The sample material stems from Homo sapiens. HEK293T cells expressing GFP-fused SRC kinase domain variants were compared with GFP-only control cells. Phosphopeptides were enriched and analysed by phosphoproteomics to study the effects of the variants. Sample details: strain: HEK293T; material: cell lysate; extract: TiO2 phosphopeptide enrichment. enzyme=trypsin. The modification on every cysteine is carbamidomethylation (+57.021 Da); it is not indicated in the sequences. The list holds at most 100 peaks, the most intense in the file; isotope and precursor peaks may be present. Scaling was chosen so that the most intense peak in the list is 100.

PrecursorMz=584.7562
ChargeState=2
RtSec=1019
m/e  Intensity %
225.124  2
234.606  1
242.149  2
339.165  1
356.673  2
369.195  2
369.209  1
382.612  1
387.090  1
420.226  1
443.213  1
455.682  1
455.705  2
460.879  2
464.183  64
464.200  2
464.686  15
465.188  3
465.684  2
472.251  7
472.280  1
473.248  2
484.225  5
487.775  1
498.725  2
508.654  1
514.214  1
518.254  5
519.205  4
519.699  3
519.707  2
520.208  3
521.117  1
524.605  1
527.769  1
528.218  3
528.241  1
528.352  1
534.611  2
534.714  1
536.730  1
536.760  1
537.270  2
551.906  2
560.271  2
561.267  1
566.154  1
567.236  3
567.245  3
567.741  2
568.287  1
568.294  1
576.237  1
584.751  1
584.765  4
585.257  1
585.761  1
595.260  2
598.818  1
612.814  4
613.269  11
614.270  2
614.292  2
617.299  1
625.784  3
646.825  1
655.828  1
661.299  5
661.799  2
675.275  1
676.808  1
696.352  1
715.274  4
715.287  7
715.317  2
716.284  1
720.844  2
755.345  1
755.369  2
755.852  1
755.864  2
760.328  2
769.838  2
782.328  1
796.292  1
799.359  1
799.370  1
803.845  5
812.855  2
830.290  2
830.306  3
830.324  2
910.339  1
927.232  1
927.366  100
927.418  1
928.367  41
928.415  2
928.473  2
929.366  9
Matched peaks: 472.251 [y4], 715.287 [y5], 830.306 [y6], 927.366 [y7], 464.183 [y7^2+], 528.218 [y8^2+], 242.149 [b2], 910.339 [y7-NH3], 519.205 [y8-H2O^2+], 519.699 [y8-NH3^2+], 225.124 [b2-NH3], 576.237 [precursor-NH3^2+], 584.751 [precursor^2+], 464.686 [y7^2+ 13C], 465.188 [y7^2+ 13C2], 519.707 [y8-H2O^2+ 13C], 520.208 [y8-H2O^2+ 13C2], 585.257 [precursor^2+ 13C], 585.761 [precursor^2+ 13C2], 716.284 [y5 13C], 928.367 [y7 13C], 929.366 [y7 13C2]
Peptide call: IQPDY(+79.97)PAER
Match confidence: 98%
Runners-up: n/a
Modified residues: phosphorylation on Y5; Monoisotopic mass: 1167.4962 Da; Precursor error: +1.4 ppm; Explained intensity: 64%; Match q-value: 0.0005